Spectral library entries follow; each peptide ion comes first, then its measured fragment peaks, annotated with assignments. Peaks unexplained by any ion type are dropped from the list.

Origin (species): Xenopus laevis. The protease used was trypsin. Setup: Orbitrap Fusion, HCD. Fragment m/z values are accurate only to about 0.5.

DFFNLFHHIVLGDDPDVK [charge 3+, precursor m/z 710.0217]
- 120.25|19.6 (imm F)
- 129.10|55.2 (y1-H2O)
- 235.05|100.0 (a2)
- 246.18|71.1 (y2)
- 263.03|23.6 (b2)
- 344.11|22.7 (y3-NH3)
- 458.19|67.3 (y4)
- 461.97|16.0 (b11³⁺)
- 573.09|26.3 (y5)
- 586.41|17.5 (b9²⁺)
- 673.31|19.7 (y12²⁺)
- 745.28|24.8 (y7)
- 802.97|26.1 (y14²⁺)
- 826.97|24.1 (b14-H2O²⁺)
- 835.94|30.1 (b14²⁺)
- 858.43|33.2 (y8)
- 859.34|21.1 (y8 iso1)
- 957.26|17.9 (y9)
- 1058.45|14.2 (b8)
Match confidence: confident, 99%